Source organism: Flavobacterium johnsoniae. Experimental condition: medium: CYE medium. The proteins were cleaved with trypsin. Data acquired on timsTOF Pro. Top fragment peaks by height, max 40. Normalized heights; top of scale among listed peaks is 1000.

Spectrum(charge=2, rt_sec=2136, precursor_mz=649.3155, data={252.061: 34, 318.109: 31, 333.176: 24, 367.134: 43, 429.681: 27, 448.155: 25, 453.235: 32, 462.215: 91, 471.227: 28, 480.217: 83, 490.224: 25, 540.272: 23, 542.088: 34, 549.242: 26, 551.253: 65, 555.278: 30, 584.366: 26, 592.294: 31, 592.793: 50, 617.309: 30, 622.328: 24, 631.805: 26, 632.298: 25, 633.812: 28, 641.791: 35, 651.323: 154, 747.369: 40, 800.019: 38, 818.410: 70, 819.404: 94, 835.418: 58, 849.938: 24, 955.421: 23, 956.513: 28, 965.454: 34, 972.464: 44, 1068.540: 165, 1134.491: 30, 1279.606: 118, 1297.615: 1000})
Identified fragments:
| m/z | ion |
|---|---|
| 333.176 | y3 |
| 462.215 | y4 |
| 747.369 | y6 |
| 818.410 | y7 |
| 1068.540 | y9 |
| 592.294 | y10++ |
| 367.134 | b3 |
| 480.217 | b4 |
| 551.253 | b5 |
| 965.454 | b8 |
| 1134.491 | b10-NH3 |
| 1297.615 | parent |
Candidate: NDHIAVWEGEK, 0.99
Modified residues: none | Theoretical neutral mass: 1296.6099 Da | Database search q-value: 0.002 | Precursor neutral mass: 1296.616 Da | Termini: one end was not made by the enzyme | Residues whose order the peaks leave open: V6-W7, G9-K11